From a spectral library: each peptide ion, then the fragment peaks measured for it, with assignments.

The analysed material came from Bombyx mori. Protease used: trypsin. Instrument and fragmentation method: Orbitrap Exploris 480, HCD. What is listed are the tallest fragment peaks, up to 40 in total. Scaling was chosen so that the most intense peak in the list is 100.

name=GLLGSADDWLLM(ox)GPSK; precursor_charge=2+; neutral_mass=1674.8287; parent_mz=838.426
Peak m/z;Relative intensity;annotation
159.093;17.6;Imm-W
171.114;94.8;b(2)
183.150;16.6;
198.089;12.8;
199.182;8.7;
211.145;13.9;
228.136;14.3;
239.177;17.5;
240.136;12.6;internal LGS-H2O
258.146;16.5;internal LGS
284.199;23.8;b(3)
289.163;9.6;
311.174;11.0;
315.169;11.7;
331.200;28.6;y(3)
341.224;12.3;b(4)
388.222;100.0;y(4)
400.260;12.4;
444.213;8.7;
471.257;36.9;y(5)-CH4SO
535.258;67.0;y(5)
584.344;38.6;y(6)-CH4SO
648.344;72.7;y(6)
697.431;22.8;y(7)-CH4SO
745.316;8.8;
761.429;47.8;y(7)
883.511;21.7;y(8)-CH4SO
947.510;38.0;y(8)
998.537;19.6;y(9)-CH4SO
1062.536;29.6;y(9)
1113.567;32.5;y(10)-CH4SO
1177.565;43.3;y(10)
1184.603;25.9;y(11)-CH4SO
1248.602;31.5;y(11)
1271.635;20.0;y(12)-CH4SO
1328.658;51.5;y(13)-CH4SO
1335.637;23.5;y(12)
1374.645;9.0;y(13)-H2O
1392.660;57.4;y(13)
1516.747;9.9;
//
Conf.: 99%